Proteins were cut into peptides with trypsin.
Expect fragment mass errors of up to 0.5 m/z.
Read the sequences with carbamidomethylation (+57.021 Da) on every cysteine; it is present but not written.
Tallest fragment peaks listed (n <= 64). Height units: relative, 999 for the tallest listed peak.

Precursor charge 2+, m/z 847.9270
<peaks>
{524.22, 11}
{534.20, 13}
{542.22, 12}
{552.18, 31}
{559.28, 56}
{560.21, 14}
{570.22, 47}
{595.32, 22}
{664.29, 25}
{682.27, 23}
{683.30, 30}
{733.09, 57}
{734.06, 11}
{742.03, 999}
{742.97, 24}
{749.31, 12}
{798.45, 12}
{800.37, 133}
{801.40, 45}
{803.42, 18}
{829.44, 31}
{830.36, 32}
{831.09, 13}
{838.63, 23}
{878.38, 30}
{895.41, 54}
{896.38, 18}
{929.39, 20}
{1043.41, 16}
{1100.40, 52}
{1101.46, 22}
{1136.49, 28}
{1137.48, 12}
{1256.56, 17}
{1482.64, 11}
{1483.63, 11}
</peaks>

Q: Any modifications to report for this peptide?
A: Negative.

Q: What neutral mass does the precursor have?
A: Neutral mass = 2 × (m/z − 1.00728) = 1693.839 Da.

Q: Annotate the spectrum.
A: 559.28 = y4 | 800.37 = y7 | 1100.40 = y10 | 742.03 = y14++ | 595.32 = b6 | 895.41 = b9 | 1136.49 = b12 | 749.31 = b8-NH3 | 878.38 = b9-NH3 | 560.21 = y4 M+1 | 801.40 = y7 M+1 | 896.38 = b9 M+1 | 1101.46 = y10 M+1 | 1137.48 = b12 M+1

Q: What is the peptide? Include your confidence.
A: {"VLPEGVGNEPGSPWTR": "99%"}

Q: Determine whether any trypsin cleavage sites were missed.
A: None present.